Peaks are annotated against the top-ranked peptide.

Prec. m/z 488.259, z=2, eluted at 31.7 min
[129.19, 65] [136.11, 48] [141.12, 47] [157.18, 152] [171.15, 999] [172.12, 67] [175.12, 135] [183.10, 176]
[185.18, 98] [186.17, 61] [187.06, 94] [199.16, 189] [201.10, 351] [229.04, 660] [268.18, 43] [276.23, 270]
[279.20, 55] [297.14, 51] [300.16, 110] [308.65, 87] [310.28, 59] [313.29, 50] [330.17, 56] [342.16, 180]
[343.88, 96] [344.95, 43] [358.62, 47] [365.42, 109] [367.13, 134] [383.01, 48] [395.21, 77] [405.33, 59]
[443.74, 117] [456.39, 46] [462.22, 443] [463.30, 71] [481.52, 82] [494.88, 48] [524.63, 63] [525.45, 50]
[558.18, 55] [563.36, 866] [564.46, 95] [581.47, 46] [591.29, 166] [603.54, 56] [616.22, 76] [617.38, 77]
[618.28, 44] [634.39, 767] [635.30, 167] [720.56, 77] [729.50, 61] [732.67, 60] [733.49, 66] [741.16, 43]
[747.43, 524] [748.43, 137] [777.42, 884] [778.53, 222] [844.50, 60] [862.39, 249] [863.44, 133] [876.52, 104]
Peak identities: y1 +R at 175.12, y2 +T at 276.23, y3 +E at 405.33, y4 +G at 462.22, y5 +T at 563.36, y6 +A at 634.39, y7 +L at 747.43, y8 +D at 862.39, b2 +ID at 229.04, b3 +L at 342.16, y1-H2O at 157.18, y6-H2O at 616.22, y6-NH3 at 617.38, y6-H2O(2+) at 308.65, y8-H2O at 844.50, b4-H2O at 395.21, a2 at 201.10, y4 13C at 463.30, y5 13C at 564.46, y6 13C at 635.30, y7 13C at 748.43, y8 13C at 863.44
Peptide: IDLATGETR - 99%
Modified residues: none; Chemical formula: C40H70N12O16; Monoisotopic mass: 974.5033 Da; Share of listed intensity explained: 53%; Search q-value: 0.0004; Measured neutral mass: 974.503 Da

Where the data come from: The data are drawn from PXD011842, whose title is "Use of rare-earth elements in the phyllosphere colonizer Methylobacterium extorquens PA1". Source organism: Methylorubrum extorquens PA1. The sample: strain: PA1; material: bacterial cells. Digestion: trypsin. Mass spectrometer: Orbitrap Fusion. Fragmentation method: HCD. Expect fragment mass errors of up to 0.5 m/z.